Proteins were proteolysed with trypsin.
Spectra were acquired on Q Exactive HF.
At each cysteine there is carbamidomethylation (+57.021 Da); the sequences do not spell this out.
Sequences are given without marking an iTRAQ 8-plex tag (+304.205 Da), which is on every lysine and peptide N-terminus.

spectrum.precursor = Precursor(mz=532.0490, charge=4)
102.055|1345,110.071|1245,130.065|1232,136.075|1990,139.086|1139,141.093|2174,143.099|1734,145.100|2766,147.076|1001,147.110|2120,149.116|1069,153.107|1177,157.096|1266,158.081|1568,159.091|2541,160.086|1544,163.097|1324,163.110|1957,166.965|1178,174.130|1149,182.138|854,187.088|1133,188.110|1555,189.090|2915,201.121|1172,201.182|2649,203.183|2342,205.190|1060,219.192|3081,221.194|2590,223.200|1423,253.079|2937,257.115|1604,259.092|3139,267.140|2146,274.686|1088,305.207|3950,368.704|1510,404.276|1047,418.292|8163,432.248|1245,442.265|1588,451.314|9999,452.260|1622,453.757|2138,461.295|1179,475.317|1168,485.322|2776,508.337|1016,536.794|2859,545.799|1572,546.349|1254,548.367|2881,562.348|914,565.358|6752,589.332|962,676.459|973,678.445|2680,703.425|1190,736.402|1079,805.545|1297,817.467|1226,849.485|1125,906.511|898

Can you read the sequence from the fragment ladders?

The 4+ precursor at m/z 532.0490 corresponds to a neutral mass of 2124.167 Da.

y series (read from the C-terminus; start 19.018, water plus a proton):
y1 451.314: +432.296 = K(+304.21)
y2 565.358: +114.044 = N
y3 678.445: +113.087 = L/I
Last y -> MH+ (whole peptide): 1446.73 = an unassigned stretch

Beginning at a proton (1.007), read the b ions from the N-terminus:
b1 442.265: +441.258 = H with the terminal +304.21
b2 589.332: +147.067 = F
b3 736.402: +147.070 = F
b4 849.485: +113.083 = L/I
b5 906.511: +57.026 = G

The complement of y 678.445 lies 541.23 from b 906.511: an unassigned stretch

Together the steps give HFFLG[541.23 Da]LNK, with each open stretch written as its mass. Any L could be I.

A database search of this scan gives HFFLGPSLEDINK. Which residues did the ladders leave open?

Gap 541.23 -> PSLED (541.238)
Total: 2124.183 Da calculated, 2124.167 Da from the precursor.

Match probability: 99%
Annotated peaks: y1 +K (451.314) | y2 +N (565.358) | y3 +I (678.445) | b1 +H (442.265) | b2 +F (589.332) | b3 +F (736.402) | b3++ (368.704) | b4 +L (849.485) | b5 +G (906.511) | b5++ (453.757) | b7++ +PS (545.799) | b7-H2O++ (536.794) | imm. E (102.055) | imm. H (110.071) | tag ion (305.207)